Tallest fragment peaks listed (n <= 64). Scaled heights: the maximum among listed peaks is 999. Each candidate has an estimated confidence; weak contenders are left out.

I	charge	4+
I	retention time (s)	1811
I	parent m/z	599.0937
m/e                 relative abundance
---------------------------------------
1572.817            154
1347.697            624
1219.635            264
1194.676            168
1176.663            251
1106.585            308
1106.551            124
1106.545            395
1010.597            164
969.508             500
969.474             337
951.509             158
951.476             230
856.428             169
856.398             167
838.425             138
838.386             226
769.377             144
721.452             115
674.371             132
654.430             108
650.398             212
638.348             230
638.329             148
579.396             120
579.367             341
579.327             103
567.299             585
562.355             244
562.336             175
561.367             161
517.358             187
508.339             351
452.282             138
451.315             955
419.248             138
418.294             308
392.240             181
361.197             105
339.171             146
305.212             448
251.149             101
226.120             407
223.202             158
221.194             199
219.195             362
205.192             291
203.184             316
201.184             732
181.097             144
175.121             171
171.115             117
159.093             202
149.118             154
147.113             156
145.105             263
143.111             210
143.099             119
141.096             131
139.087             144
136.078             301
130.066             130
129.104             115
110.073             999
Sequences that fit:
1. (itraq8)-IVHELNTTVPTASFAGK(itraq8) [very high, 99%]
Formula: C94[13C]14H177N27[15N]2O31; Calculated mass: 2392.3576 Da; Error: -5.0 ppm; Share of listed intensity explained: 29%; Organism: Felis catus; Order not fixed by the main ion series: L5-N6, T7-F14
Ions assigned: 451.315: y1, 508.339: y2, 579.367: y3, 418.294: b1, 517.358: b2, 654.430: b3, 392.240: b4^2, 1010.597: b6, 561.367: y3-H2O, 562.355: y3-NH3, 1194.676: b8-H2O, 110.073: imm H, 305.212: tag ion

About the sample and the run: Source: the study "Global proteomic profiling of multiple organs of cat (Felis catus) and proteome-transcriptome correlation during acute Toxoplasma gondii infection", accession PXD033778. Material from Felis catus was analysed. Sample conditions: time: 7 days post-infection. Digestion of the proteins employed trypsin. The data come from TripleTOF 5600.